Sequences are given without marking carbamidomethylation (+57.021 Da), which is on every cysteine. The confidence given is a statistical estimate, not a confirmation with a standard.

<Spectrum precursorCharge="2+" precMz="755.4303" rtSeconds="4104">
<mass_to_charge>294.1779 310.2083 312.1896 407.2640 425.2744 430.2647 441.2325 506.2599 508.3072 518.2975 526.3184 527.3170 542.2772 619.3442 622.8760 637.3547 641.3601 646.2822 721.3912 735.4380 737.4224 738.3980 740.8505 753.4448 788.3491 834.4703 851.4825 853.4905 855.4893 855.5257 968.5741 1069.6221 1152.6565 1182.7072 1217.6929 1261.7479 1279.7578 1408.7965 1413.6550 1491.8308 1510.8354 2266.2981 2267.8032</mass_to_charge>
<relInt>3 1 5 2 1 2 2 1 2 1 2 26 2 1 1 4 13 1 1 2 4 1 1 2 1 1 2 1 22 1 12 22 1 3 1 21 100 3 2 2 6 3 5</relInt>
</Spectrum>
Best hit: TEPLTLTLNPPSVK
Estimated probability: 99%
Modified residues: none; Share of listed intensity explained: 85%; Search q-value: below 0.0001; Source protein: Immunglobulin tau-5 heavy chain constant region (D3WHV5); Location: 196-209
Fragment ions:
430.2647 → y4
527.3170 → y5
641.3601 → y6
855.4893 → y8
968.5741 → y9
1069.6221 → y10
1182.7072 → y11
1279.7578 → y12
1408.7965 → y13
441.2325 → b4
542.2772 → b5
737.4224 → y7-NH3
1261.7479 → y12-H2O
637.3547 → b6-H2O
738.3980 → b7-H2O
851.4825 → b8-H2O
294.1779 → internal-PLT-H2O
312.1896 → internal-PLT
425.2744 → internal-PLTL
526.3184 → internal-PLTLT

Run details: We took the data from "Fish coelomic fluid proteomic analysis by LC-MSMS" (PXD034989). The proteins were cleaved with trypsin. Instrument for these spectra: timsTOF Pro.